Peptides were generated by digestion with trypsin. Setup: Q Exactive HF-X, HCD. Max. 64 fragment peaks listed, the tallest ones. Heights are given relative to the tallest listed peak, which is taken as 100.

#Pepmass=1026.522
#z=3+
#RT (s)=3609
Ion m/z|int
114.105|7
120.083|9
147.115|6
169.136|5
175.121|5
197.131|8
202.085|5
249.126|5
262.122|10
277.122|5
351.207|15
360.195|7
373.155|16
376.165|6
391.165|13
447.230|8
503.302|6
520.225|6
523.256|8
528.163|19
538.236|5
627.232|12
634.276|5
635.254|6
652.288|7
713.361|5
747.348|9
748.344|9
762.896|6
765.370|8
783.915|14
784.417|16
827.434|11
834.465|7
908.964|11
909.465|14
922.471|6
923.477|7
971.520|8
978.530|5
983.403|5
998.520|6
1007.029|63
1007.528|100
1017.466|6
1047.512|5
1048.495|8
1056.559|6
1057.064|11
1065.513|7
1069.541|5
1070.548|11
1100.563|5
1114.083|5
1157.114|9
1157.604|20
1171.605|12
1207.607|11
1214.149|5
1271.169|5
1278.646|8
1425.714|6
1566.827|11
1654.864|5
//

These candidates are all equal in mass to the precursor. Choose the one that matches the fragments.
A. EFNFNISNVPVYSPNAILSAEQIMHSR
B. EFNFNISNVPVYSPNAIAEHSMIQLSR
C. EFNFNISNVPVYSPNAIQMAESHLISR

EFNFNISNVPVYSPNAIAEHSMIQLSR, labeled B. For the b and y ions, the match counts are 13 for A, 17 for B and 13 for C.

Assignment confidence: 99%
Peak annotations:
y(1) +R	175.121
y(4) +QLS	503.302
y(7) +SMI	834.465
y(8) +H	971.520
y(9) +E	1100.563
y(10) +A	1171.605
y(14)	1566.827
y(14)(2+)	783.915
y(15)(2+) +S	827.434
y(16)(2+) +Y	908.964
y(18)(2+) +PV	1007.029
y(19)(2+) +V	1056.559
b(2) +EF	277.122
b(3) +N	391.165
b(4) +F	538.236
b(5) +N	652.288
b(6) +I	765.370
b(9) +SNV	1065.513
y(18)-NH3(2+)	998.520
b(3)-H2O	373.155
b(4)-H2O	520.225
b(5)-H2O	634.276
b(5)-NH3	635.254
b(6)-H2O	747.348
b(6)-NH3	748.344
b(9)-H2O	1047.512
b(9)-NH3	1048.495
a(2)	249.126
int PVY	360.195
int NFN	376.165
int PVYS	447.230
imm F	120.083
y(14)(2+) 13C	784.417
y(16)(2+) 13C	909.465
y(18)(2+) 13C	1007.528
y(19)(2+) 13C	1057.064